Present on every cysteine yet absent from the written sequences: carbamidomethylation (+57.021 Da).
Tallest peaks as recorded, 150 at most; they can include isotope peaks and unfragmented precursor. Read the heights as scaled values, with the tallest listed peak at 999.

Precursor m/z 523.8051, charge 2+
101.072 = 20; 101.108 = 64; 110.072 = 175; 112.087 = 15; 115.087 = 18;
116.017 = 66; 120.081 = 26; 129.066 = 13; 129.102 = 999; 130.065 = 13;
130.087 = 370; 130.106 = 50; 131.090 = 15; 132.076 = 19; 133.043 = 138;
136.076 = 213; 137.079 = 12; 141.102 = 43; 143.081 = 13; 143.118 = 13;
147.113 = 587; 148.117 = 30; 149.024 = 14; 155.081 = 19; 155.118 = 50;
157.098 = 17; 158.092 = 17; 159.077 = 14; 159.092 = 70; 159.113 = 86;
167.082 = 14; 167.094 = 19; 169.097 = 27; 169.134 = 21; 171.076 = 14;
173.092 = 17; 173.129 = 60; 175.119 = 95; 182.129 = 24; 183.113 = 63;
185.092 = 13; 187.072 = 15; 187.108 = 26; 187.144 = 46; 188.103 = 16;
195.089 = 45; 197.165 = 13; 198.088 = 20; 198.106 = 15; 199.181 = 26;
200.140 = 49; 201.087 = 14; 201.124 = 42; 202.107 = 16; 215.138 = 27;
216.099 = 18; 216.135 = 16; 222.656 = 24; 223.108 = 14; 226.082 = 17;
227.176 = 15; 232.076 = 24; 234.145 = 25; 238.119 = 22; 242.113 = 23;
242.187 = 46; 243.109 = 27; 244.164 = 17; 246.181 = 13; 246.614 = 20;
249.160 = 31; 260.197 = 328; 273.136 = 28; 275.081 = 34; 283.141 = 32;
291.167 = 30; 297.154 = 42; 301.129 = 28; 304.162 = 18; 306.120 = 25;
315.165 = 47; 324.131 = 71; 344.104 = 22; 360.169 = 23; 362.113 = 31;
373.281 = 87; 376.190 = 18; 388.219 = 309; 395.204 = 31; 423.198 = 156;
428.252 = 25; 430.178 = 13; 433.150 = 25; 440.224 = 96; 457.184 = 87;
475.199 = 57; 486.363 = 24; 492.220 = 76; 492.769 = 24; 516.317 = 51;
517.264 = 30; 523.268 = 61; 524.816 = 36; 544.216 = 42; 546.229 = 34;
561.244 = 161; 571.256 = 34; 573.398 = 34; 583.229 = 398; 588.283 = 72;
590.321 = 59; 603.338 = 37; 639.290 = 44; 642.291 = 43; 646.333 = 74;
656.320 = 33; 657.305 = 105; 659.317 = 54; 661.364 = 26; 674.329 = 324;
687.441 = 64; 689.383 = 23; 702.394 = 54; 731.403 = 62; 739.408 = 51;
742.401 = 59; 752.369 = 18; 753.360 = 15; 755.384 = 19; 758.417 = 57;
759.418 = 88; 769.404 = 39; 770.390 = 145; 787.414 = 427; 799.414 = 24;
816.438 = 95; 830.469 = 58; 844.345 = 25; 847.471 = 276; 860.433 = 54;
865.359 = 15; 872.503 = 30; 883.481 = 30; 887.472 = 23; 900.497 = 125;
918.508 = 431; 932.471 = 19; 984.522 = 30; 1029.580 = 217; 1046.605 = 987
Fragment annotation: 101.108 a1; 129.102 y1-H2O; 130.087 y1-NH3; 130.106 y1-H2O 13C; 131.090 y1-NH3 13C; 133.043 imm. C(cam); 147.113 y1; 148.117 y1 13C; 182.129 b2-H2O; 183.113 b2-NH3; 200.140 b2; 242.187 y2-H2O; 260.197 y2; 297.154 internal NSL-H2O; 315.165 internal NSL; 344.104 internal CNS-H2O; 360.169 b3; 362.113 internal CNS; 373.281 y3; 428.252 internal NSLL; 433.150 internal ACNS; 457.184 b4-NH3; 475.199 internal CNSL; 486.363 y4; 544.216 b5-NH3; 561.244 b5; 573.398 y5; 646.333 a6; 656.320 b6-H2O; 657.305 b6-NH3; 674.329 b6; 687.441 y6; 759.418 a7; 769.404 b7-H2O; 770.390 b7-NH3; 787.414 b7; 847.471 y7; 872.503 a8; 900.497 b8; 918.508 y8; 1046.605 p
Peptide: KACNSLLLK [secure]
Precursor mass error: +0.2 ppm; Matched intensity: 58%; Organism: Trypanosoma brucei; Residues the ladder does not order: none

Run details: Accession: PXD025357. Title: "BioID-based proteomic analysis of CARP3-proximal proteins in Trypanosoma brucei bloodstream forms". The sample analysed here came from Trypanosoma brucei. The sample: material: cells; time: bloodstream form. Enzyme: trypsin. Measurements were performed with Q Exactive as the instrument. Where isotope peaks gave a fragment's charge, it was converted to its singly charged m/z.